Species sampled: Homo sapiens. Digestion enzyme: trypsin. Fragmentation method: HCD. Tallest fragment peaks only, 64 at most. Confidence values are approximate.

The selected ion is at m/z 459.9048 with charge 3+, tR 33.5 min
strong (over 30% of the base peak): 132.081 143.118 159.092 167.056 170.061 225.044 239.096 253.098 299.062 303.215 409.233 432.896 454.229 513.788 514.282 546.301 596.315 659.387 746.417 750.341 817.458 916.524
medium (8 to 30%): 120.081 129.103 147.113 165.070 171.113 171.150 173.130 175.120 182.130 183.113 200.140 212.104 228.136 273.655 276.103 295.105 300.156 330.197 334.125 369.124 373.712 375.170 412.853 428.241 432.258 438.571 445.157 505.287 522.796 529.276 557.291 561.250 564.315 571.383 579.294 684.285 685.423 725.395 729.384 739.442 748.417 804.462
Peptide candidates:
1. WM(ox)QVASLNEKR (prob. 0.99)
PTMs: oxidation on M2
Chemical formula: C59H96N18O18S
Theoretical neutral mass: 1376.6871 Da
Cleavages seen: 10 of 10
Fragment annotation: 175.120 (y1), 303.215 (y2), 432.258 (y3), 546.301 (y4), 273.655 (y4^2+), 659.387 (y5), 330.197 (y5^2+), 746.417 (y6), 373.712 (y6^2+), 817.458 (y7), 409.233 (y7^2+), 916.524 (y8), 522.796 (y9^2+), 596.315 (y10^2+), 334.125 (b2), 561.250 (b4), 529.276 (y4-NH3), 513.788 (y9-H2O^2+), 514.282 (y9-NH3^2+), 564.315 (y10-CH4SO^2+), 445.157 (b3-NH3), 438.571 (precursor-CH4SO^3+), 454.229 (precursor-NH3^3+), 143.118 (internal-VA-CO), 171.113 (internal-VA), 200.140 (internal-QV-CO), 228.136 (internal-QV), 276.103 (internal-M(ox)Q), 375.170 (internal-M(ox)QV), 159.092 (imm W)